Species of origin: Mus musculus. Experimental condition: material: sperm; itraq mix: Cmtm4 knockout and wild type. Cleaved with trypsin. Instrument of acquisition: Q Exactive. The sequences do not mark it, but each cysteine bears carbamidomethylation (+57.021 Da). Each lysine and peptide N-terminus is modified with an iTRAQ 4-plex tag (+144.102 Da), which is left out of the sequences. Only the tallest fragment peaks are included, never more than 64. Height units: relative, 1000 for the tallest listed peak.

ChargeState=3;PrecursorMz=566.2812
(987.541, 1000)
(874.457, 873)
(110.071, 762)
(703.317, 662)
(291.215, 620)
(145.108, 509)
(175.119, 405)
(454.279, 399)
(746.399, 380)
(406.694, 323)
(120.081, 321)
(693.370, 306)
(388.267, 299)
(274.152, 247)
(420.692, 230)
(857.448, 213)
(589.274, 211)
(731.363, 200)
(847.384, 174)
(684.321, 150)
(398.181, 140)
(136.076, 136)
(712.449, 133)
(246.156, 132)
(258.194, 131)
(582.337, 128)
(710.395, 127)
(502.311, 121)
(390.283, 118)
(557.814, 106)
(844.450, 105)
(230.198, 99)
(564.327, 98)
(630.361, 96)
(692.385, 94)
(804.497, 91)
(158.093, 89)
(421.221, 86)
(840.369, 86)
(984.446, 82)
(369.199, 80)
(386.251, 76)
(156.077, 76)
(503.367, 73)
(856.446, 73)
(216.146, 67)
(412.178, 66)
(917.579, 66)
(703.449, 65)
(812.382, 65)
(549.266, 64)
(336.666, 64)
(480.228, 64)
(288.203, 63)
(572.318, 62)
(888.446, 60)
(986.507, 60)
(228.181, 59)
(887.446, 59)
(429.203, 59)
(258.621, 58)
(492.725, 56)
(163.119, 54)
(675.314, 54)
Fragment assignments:
- 110.07: immonium H
- 120.08: immonium F
- 136.08: immonium Y
- 145.11: intact tag
- 246.16: a1
- 274.15: b1
- 291.22: y1
- 412.18: b5-NH3^2+
- 420.69: b5^2+
- 454.28: y2
- 564.33: y3-H2O
- 582.34: y3
- 589.27: b3
- 692.39: y4-H2O
- 693.37: y4-NH3
- 703.32: b4
- 710.40: y4
- 812.38: a5
- 840.37: b5
Proposed peptide: EWENHFQQYK
Certainty: high, 99%
Alternative assignments: -
Matched intensity: 43%
Cleavages seen: 8 of 9
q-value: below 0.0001
Observed mass: 1695.822 Da
Residues whose order the peaks leave open: W2-E3